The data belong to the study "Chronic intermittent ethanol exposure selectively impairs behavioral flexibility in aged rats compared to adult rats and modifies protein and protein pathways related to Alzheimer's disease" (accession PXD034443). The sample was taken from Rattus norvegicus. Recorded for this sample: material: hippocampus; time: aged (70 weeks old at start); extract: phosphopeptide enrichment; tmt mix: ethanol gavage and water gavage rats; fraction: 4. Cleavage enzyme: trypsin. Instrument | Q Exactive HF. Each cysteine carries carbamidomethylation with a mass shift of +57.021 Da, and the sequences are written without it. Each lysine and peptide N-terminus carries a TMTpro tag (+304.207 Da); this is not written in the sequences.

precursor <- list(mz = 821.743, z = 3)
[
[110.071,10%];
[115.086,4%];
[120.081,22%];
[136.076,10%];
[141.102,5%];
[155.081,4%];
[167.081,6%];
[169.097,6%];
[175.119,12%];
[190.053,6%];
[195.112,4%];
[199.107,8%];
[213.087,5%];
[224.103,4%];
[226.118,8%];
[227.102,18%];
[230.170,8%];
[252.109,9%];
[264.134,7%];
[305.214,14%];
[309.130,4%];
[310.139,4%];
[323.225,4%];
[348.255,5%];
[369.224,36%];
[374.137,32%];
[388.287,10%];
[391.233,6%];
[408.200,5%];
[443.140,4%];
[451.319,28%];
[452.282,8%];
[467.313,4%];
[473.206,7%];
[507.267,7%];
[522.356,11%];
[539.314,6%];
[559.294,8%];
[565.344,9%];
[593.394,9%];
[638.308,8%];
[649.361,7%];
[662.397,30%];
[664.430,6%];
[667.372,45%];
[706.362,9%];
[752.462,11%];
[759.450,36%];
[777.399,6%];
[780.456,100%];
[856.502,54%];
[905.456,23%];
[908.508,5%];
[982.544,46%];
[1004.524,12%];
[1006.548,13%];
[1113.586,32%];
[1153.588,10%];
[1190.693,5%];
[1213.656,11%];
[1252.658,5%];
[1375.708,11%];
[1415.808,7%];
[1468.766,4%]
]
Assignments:
mz,ion
120.08,imm(F)
175.12,y1
195.11,int(PP)
199.11,int(PE-CO)
227.10,int(PE)
305.21,intact tag
369.22,y3
374.14,int(PEM(ox))
391.23,int(PPPV)
452.28,b1
473.21,int(PEM(ox)V)
539.31,b2
565.34,y5
649.36,b3-H2O
662.40,y6
667.37,b3
752.46,a4
759.45,y7
780.46,b4
856.50,y8
982.54,y10-H3PO4
1006.55,b6
1113.59,y11-H3PO4
1153.59,b7
1252.66,b8
Candidates, best first:
1) FSQLPEM(ox)VMGS(ph)PPPPVPPR [near certain]
Mods: oxidation on M7 and phosphorylation on S11
Molecular formula: C102[13C]7H173N24[15N]2O32PS2
Theoretical neutral mass: 2462.2064 Da
Matched intensity: 65%
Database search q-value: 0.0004
Order not shown by the fragments: P5-E6, M9-S11, P15-V16